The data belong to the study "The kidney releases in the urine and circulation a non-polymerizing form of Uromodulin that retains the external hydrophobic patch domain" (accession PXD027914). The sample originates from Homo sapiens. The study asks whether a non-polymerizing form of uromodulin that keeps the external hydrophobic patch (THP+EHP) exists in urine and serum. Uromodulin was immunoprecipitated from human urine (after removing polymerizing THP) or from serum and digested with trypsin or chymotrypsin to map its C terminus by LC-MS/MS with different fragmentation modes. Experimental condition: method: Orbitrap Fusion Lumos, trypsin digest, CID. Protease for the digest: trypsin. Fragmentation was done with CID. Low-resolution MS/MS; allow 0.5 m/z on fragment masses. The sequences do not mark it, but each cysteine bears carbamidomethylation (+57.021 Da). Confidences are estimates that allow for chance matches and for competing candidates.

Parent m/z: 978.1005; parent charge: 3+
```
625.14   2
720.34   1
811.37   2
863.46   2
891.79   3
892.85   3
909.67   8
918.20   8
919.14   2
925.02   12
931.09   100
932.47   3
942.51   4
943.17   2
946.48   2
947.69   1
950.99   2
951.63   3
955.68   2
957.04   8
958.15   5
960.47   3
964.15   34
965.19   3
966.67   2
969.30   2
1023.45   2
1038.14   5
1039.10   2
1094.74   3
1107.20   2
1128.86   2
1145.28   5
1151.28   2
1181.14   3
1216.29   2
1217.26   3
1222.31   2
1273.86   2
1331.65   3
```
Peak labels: y10 at 1023.45 | y20(2+) at 1038.14 | y21(2+) +L at 1094.74 | y22(2+) +T at 1145.28 | y24(2+) +AA at 1216.29 | y25(2+) +D at 1273.86 | y27(3+) +PF at 931.09 | y18-18(2+) at 909.67 | y27-18(3+) at 925.02 | b18-18(2+) at 946.48
Best match: [Carbamyl]-VPFDAATLHTSTAM[Oxidation]AAQHGMDDDGTGQK [30%]
Measured neutral mass: 2931.280 Da